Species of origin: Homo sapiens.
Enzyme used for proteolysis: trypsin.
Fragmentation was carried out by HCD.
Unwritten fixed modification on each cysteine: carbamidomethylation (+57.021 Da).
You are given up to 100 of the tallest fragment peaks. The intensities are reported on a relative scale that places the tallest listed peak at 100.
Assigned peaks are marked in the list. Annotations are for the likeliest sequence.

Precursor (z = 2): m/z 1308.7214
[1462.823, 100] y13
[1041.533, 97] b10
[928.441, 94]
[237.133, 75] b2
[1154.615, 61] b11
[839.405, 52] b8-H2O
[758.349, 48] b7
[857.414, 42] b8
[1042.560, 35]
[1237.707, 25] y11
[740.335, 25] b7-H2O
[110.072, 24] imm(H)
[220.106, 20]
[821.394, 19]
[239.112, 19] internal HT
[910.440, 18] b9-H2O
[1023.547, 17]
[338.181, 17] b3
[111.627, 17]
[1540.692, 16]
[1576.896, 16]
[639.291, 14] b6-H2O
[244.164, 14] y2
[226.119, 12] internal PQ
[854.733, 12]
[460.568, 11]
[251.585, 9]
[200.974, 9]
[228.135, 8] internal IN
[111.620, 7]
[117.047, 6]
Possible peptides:
1) VHTSTMTVAILPQPTEINLVINPK (probable)
Calculated mass: 2615.4357 Da
Precursor error: -2.8 ppm
Explained intensity: 69%
Bond coverage: 8 of 23
Protein: Peptide chain release factor 1-like, mitochondrial (MTRF1L, Q9UGC7)
Protein's organism: Homo sapiens